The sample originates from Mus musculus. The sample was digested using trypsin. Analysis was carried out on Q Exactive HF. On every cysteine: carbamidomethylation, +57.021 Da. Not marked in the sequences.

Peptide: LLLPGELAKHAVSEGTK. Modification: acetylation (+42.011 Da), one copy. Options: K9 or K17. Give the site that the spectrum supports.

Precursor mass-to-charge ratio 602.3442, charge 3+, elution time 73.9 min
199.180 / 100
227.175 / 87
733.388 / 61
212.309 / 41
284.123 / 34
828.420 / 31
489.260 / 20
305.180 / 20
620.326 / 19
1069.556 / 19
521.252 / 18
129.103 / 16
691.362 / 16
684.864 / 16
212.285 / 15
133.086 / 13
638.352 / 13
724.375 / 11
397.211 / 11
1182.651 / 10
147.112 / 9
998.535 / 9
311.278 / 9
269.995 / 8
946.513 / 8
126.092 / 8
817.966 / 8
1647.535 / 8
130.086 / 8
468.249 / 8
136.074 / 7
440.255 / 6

Evidence: y_3 at 305.180, y_6 at 620.326 and y_8 at 828.420. Fits K9. Does not fit K17. K9 is the site: LLLPGELAK[Acetyl]HAVSEGTK.

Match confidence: 99%
Interpreted peaks:
126.092 → imm. K(ac)-NH3
129.103 → y_1-H2O
130.086 → y_1-NH3
147.112 → y_1
199.180 → a_2
227.175 → b_2
284.123 → int. PGE
305.180 → y_3
397.211 → int. LPGE
489.260 → y_14^3
521.252 → y_5
620.326 → y_6
638.352 → int. PGELAK[Acetyl]
684.864 → y_13^2
691.362 → y_7
724.375 → y_14-H2O^2
733.388 → y_14^2
828.420 → y_8
998.535 → y_9
1069.556 → y_10
1182.651 → y_11